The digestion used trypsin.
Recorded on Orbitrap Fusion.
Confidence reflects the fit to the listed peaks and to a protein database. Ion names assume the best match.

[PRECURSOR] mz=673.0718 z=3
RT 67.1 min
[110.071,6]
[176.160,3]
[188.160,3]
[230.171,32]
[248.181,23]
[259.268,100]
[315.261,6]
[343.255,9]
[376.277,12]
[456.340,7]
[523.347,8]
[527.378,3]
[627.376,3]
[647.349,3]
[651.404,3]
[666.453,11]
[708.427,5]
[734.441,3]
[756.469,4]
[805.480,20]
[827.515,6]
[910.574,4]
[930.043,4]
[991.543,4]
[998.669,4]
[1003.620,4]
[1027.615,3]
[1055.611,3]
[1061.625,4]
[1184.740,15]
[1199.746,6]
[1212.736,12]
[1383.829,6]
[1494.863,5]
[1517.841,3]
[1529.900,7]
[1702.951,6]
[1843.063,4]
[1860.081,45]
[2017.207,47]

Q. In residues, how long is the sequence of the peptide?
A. A total of 14 residues.

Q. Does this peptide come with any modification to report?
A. Yes. To report: a TMT 6/10/11-plex tag on the N-terminus and a TMT 6/10/11-plex tag on K14.

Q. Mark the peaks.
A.
m/z 376.277: y1
m/z 523.347: y2
m/z 651.404: y3
m/z 708.427: y4
m/z 805.480: y5
m/z 991.543: y7
m/z 343.255: b1
m/z 456.340: b2
m/z 527.378: b3
m/z 1212.736: b9
m/z 1494.863: b12
m/z 666.453: b4-NH3
m/z 910.574: b6-NH3
m/z 315.261: a1
m/z 1184.740: a9
m/z 2017.207: precursor
m/z 230.171: whole tag

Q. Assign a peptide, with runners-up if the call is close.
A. (+229.16)-IIARPFVGEPGQFK(+229.16)
Confidence in the match: almost certain

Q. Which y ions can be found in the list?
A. y1, y2, y3, y4, y5 and y7.

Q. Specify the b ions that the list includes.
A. b1, b2, b3, b9 and b12.

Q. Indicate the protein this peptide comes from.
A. Phosphopentomutase (drm, P46353), residues 196 to 209.

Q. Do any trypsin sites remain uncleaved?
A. Missed sites: 0.